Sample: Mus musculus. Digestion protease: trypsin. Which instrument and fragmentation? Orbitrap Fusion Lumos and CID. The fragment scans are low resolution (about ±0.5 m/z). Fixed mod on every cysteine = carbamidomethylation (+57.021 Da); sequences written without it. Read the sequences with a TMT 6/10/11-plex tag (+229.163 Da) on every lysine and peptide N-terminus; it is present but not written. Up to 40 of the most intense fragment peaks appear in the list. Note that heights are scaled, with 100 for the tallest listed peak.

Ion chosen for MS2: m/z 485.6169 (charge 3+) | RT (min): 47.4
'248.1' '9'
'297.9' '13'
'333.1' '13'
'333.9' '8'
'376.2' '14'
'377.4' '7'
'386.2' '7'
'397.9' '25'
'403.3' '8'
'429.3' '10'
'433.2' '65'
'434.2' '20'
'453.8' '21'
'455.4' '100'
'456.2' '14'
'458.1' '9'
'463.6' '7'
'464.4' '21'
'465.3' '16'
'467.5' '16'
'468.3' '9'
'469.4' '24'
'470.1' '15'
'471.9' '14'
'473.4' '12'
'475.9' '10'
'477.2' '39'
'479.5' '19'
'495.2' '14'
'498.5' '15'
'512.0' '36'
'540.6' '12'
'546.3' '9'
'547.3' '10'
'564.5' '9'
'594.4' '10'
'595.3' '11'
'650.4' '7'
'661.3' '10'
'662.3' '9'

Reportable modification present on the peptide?
Modifications to report: none.

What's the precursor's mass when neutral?
Neutral mass: 1453.829 Da; formula: (m/z − 1.00728) × 3.

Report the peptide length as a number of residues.
The peptide has 9 residues.

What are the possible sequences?
QHVAEDLGK (prob. 99%)

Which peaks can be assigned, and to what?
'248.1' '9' [b(2)(2+)]
'297.9' '13' [b(3)(2+)]
'333.1' '13' [b(4)(2+)]
'333.9' '8' [unknown]
'376.2' '14' [y(1)]
'377.4' '7' [unknown]
'386.2' '7' [unknown]
'397.9' '25' [b(5)(2+)]
'403.3' '8' [unknown]
'429.3' '10' [unknown]
'433.2' '65' [y(2)]
'434.2' '20' [y(2) isotope]
'453.8' '21' [unknown]
'455.4' '100' [b(6)(2+)]
'456.2' '14' [unknown]
'458.1' '9' [unknown]
'463.6' '7' [unknown]
'464.4' '21' [unknown]
'465.3' '16' [unknown]
'467.5' '16' [unknown]
'468.3' '9' [unknown]
'469.4' '24' [unknown]
'470.1' '15' [unknown]
'471.9' '14' [unknown]
'473.4' '12' [unknown]
'475.9' '10' [unknown]
'477.2' '39' [b(2)-H2O]
'479.5' '19' [unknown]
'495.2' '14' [b(2)]
'498.5' '15' [unknown]
'512.0' '36' [b(7)(2+)]
'540.6' '12' [unknown]
'546.3' '9' [y(3)]
'547.3' '10' [unknown]
'564.5' '9' [unknown]
'594.4' '10' [b(3)]
'595.3' '11' [unknown]
'650.4' '7' [unknown]
'661.3' '10' [y(4)]
'662.3' '9' [unknown]

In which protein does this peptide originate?
Trifunctional enzyme subunit alpha, mitochondrial (Hadha, Q8BMS1), residues 597 to 605.